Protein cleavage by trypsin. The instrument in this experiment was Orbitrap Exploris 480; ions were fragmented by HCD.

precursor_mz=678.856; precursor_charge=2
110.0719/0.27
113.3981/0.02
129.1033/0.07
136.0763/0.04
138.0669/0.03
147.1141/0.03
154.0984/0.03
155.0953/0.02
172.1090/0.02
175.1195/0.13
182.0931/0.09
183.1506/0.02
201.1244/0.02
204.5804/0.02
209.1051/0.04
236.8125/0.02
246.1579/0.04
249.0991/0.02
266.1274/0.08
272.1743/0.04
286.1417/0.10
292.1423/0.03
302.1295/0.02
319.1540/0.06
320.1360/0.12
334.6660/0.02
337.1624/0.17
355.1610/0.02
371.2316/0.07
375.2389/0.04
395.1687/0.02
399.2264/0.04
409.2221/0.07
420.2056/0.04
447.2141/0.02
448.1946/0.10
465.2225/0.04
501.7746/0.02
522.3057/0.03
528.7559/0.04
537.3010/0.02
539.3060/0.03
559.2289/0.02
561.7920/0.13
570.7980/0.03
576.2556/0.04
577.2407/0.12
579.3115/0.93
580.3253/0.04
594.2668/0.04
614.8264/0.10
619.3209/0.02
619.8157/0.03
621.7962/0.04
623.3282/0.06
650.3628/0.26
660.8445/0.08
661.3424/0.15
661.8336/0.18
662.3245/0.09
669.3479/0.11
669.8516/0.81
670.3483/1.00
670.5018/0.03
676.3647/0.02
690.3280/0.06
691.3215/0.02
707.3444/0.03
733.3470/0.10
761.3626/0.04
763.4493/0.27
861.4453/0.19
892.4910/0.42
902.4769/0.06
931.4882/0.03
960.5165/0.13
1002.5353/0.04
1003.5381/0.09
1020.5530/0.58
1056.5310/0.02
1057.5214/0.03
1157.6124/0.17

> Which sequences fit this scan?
{"QAHQELAGIYAR": 0.99}

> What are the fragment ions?
y1 (175.1195), y2 (246.1579), y3 (409.2221), y4 (522.3057), y6 (650.3628), y7 (763.4493), y8 (892.4910), y9 (1020.5530), y10 (1157.6124), y10^2 (579.3115), y11^2 (614.8264), b3 (337.1624), b4 (465.2225), b5 (594.2668), b6 (707.3444), y9-H2O (1002.5353), y9-NH3 (1003.5381), y9-H2O^2 (501.7746), y10-NH3^2 (570.7980), b2-H2O (182.0931), b3-H2O (319.1540), b3-NH3 (320.1360), b4-H2O (447.2141), b4-NH3 (448.1946), b5-H2O (576.2556), b5-NH3 (577.2407), b6-NH3 (690.3280), b7-NH3 (761.3626), a2 (172.1090), precursor-H2O^2 (669.8516), precursor-NH3^2 (670.3483), AH internal (209.1051), HQ internal (266.1274), HQE internal (395.1687), immonium H (110.0719), immonium Y (136.0763)